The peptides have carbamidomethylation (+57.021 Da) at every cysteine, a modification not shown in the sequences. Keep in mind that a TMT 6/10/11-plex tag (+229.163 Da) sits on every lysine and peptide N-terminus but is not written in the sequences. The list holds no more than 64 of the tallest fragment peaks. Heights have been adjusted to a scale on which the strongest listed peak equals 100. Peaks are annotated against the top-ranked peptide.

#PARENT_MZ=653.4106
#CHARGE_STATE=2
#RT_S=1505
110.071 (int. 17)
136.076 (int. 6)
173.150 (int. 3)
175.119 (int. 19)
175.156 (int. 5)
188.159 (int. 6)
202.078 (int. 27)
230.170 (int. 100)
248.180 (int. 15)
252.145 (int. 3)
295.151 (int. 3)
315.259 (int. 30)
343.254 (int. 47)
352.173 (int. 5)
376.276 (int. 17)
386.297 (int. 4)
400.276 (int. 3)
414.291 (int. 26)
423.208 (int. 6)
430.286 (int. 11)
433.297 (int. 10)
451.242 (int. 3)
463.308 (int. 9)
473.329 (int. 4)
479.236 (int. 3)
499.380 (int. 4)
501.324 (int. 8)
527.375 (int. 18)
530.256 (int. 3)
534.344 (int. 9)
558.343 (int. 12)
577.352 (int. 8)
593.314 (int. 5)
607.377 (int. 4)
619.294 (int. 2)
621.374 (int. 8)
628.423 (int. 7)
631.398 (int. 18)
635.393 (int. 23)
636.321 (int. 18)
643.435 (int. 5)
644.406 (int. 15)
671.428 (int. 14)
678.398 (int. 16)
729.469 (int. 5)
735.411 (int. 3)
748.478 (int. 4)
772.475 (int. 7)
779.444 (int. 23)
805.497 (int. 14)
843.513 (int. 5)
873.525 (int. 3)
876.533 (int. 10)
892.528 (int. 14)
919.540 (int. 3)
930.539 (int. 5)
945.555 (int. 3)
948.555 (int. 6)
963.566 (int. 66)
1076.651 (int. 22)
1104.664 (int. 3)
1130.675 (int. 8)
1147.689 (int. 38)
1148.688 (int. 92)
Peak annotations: 376.276 (y_1); 463.308 (y_2); 577.352 (y_3); 678.398 (y_4); 779.444 (y_5); 892.528 (y_6); 963.566 (y_7); 343.254 (b_1); 414.291 (b_2); 527.375 (b_3); 628.423 (b_4); 729.469 (b_5); 843.513 (b_6); 930.539 (b_7); 945.555 (y_7-H2O); 315.259 (a_1); 386.297 (a_2); 499.380 (a_3); 644.406 (prec-H2O 2+); 230.170 (whole tag)
Possible sequences:
  IALTTNSK	99%
Mods: only the fixed ones; Share of listed intensity explained: 46%; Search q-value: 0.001; Neutral mass: 1304.807 Da

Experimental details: The specimen is from Chryseobacterium sp. P567. The sample: strain: WX1; material: cells; time: 24 h; medium: doxycycline degradation medium. Digest: trypsin. Acquisition details: instrument Orbitrap Exploris 480, fragmentation HCD.